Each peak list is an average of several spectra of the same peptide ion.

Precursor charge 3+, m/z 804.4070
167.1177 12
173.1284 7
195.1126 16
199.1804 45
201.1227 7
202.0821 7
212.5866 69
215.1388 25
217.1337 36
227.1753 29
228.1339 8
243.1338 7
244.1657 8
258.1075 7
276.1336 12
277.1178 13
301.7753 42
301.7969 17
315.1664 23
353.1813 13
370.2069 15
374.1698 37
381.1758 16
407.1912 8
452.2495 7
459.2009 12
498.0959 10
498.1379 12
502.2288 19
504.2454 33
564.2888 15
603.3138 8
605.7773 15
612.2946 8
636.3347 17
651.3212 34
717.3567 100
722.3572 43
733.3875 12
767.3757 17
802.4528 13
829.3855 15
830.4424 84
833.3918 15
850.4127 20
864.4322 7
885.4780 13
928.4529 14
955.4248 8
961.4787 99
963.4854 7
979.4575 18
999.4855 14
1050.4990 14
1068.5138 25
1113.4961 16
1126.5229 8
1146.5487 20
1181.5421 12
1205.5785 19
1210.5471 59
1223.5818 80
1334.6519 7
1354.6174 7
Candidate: ILPPPPDVN(+0.98)IMPFEQASGHTIH 90%
PTMs: deamidation on N9
Molecular formula: C110H167N27O32S
Calculated mass: 2410.1991 Da
Matched intensity: 32%
Cleavages seen: 10 of 21
Order taken from the database: P3-I10, G18-H19, T20-H22
Marked peaks:
199.1804,a2
227.1753,b2
370.2069,y3
374.1698,internal-PFE
407.1912,internal-PPPD
502.2288,internal-PFEQ
504.2454,internal-PPPPD
564.2888,y5
603.3138,internal-PPPPDV
612.2946,y11 2+
651.3212,y6
722.3572,y7
833.3918,y8-NH3
850.4127,y8
979.4575,y9
1126.5229,y10
1205.5785,y11-H2O
1223.5818,y11
1354.6174,y12

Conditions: organism=Escherichia coli. Fragmentation: HCD.